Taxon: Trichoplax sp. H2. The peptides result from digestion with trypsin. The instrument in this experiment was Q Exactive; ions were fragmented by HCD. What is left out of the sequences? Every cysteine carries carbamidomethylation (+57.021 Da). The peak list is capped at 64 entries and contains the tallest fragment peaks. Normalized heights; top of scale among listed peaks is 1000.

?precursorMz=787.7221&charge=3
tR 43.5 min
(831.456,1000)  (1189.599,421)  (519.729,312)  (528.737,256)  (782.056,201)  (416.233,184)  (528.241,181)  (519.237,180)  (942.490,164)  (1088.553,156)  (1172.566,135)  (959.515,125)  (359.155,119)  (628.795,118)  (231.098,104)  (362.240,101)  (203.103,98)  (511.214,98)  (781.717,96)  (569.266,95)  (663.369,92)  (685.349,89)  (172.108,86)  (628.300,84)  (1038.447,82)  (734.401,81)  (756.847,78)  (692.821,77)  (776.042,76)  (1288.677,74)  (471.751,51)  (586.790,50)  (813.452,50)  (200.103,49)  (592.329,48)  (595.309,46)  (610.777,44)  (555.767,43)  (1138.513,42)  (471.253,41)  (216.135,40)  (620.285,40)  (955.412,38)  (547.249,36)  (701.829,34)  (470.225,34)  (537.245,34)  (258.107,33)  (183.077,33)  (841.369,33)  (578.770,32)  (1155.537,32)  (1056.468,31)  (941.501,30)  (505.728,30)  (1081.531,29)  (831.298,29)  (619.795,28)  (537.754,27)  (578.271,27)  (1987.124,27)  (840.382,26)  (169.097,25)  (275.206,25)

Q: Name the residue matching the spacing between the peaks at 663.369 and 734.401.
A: A residue mass of 71.037, that of alanine (A), matches the observed gap of 71.032.

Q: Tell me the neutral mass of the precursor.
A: 2360.144 Da, which is the difference m/z − 1.00728 multiplied by 3.

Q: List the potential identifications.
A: QAEDKTNANTVTEQPAATESKK
Estimated confidence: confident
Next best: none found

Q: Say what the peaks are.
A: int(PA) (169.097), a2 (172.108), b2-NH3 (183.077), b2 (200.103), int(TE-CO) (203.103), int(SK) (216.135), int(TE) (231.098), int(EQ) (258.107), y2 (275.206), int(TEQ) (359.155), y3 (362.240), y8^2 (416.233), int(PAATE) (470.225), y9-H2O^2 (471.253), y9-NH3^2 (471.751), b10-H2O^2 (528.241), b10-NH3^2 (528.737), b10^2 (537.245), b11-NH3^2 (578.271), b11-NH3^2 iso1 (578.770), b11^2 (586.790), y5 (592.329), y11^2 (595.309), b12-H2O^2 (628.300), b12-NH3^2 (628.795), y6 (663.369), b13-H2O^2 (692.821), b13^2 (701.829), y7 (734.401), b14-H2O^2 (756.847), precursor-H2O^3 (781.717), precursor-NH3^3 (782.056), y8-H2O (813.452), y8 (831.456), b8-H2O (840.382), b8-NH3 (841.369), y9-H2O (941.501), y9-NH3 (942.490), b9-NH3 (955.412), y9 (959.515), b10-NH3 (1056.468), y20^2 (1081.531), y10 (1088.553), b11-NH3 (1155.537), b11 (1172.566), y11 (1189.599), y12 (1288.677)

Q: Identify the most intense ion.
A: m/z: 831.456 | Ion: y8 | Description: the last 8 residues (PAATESKK), charge 1+

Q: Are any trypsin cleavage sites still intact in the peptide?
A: 2: after K5 and K21.

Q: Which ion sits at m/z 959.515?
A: m/z 959.515 represents y9, namely the last 9 residues (QPAATESKK), charge 1+.

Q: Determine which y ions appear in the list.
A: y2, y3, y5, y6, y7, y8, y9, y10, y11, y12 and y20.